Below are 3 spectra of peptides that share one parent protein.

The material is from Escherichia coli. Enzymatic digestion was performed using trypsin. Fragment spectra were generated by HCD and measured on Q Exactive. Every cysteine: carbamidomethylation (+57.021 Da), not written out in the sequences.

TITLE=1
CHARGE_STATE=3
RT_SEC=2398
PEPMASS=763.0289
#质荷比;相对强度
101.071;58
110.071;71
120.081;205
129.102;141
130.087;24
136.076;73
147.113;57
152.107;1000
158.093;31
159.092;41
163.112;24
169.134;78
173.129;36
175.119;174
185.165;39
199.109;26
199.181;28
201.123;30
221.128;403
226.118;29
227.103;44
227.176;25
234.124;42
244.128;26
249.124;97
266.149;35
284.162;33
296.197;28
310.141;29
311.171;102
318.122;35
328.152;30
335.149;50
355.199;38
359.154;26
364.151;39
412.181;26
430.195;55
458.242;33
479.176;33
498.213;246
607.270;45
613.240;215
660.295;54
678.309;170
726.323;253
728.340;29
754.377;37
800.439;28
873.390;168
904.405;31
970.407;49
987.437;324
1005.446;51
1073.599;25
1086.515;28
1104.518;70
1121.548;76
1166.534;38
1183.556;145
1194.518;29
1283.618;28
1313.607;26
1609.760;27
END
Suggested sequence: TFDDKAPETVK[Crotonyl]NFLDYCR (prob. 0.99)
What each peak is:
Imm-F	120.08
Imm-Y	136.08
y1-NH3	158.09
int TV-CO	173.13
y1	175.12
int PE-CO	199.11
int TV	201.12
a2	221.13
int PE	227.10
int DK	244.13
b2	249.12
int VK[Crotonyl]	296.20
int PET-H2O	310.14
int K[Crotonyl]N	311.17
y2-NH3	318.12
int PET	328.15
y2	335.15
int DDK	359.15
b3	364.15
int DDKA	430.20
int K[Crotonyl]NF	458.24
b4	479.18
y3	498.21
b5	607.27
y4	613.24
b6-H2O	660.30
b6	678.31
y5	726.32
y6	873.39
b8	904.41
y7-NH3	970.41
y7	987.44
b9	1005.45
b10-H2O	1086.52
b10	1104.52
y8-NH3	1166.53
y8	1183.56
b11-NH3	1283.62
y12	1609.76

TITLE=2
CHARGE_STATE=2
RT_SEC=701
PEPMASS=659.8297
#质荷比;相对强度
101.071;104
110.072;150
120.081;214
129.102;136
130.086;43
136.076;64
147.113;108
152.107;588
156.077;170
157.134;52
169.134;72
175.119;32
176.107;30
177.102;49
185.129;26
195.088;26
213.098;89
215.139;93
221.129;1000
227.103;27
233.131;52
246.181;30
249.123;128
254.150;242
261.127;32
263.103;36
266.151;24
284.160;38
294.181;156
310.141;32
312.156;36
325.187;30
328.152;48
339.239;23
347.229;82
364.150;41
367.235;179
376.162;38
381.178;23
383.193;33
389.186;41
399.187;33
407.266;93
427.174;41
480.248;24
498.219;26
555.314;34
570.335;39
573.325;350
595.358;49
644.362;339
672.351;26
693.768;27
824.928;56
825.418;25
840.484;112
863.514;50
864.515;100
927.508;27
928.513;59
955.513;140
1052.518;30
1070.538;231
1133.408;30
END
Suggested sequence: TFDDK[Crotonyl]APETVK (prob. 0.99)
What each peak is:
Imm-F	120.08
y1-H2O	129.10
y1-NH3	130.09
y1	147.11
a2	221.13
int PE	227.10
y2	246.18
b2	249.12
int FD	263.10
int DK[Crotonyl]-CO	284.16
int PET-H2O	310.14
int DK[Crotonyl]	312.16
int PET	328.15
y3	347.23
b3	364.15
int DK[Crotonyl]A	383.19
int APET	399.19
int DK[Crotonyl]AP	480.25
int DDK[Crotonyl]A	498.22
y5-H2O	555.31
y5	573.33
y6	644.36
y7	840.48
y8	955.51
y9-H2O	1052.52
y9	1070.54

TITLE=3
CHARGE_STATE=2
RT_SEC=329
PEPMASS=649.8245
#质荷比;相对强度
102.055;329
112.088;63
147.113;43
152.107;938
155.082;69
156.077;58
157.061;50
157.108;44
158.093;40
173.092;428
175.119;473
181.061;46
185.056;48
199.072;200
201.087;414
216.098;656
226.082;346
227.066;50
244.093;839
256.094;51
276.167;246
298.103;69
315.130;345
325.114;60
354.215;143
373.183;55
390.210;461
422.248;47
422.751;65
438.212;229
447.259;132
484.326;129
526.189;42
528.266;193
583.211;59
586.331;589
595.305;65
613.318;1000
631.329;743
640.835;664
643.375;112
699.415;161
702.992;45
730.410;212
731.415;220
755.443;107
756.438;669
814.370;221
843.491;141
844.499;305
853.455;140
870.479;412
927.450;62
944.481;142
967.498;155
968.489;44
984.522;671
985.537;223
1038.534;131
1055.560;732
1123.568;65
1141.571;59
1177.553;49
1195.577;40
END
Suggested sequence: NEANNGLK[Crotonyl]NTR (prob. 0.99)
What each peak is:
Imm-E	102.06
Imm-R-NH3	112.09
y1-H2O	157.11
y1-NH3	158.09
int EA-CO	173.09
y1	175.12
int EA	201.09
a2	216.10
b2-H2O	226.08
b2-NH3	227.07
b2	244.09
y2	276.17
b3-NH3	298.10
b3	315.13
y3-NH3	373.18
y3	390.21
b5-NH3	526.19
b6-NH3	583.21
y4	586.33
y5	699.42
y6	756.44
y7-NH3	853.46
y7	870.48
y8-NH3	967.50
y8	984.52
y9-NH3	1038.53
y9	1055.56

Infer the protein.
Peptidyl-prolyl cis-trans isomerase B (ppiB, P23869).

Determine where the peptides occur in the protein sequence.
TFDDKAPETVK (15-25), TFDDKAPETVKNFLDYCR (15-32), NEANNGLKNTR (70-80).

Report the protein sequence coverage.
18% of the protein: 29 of 164 residues.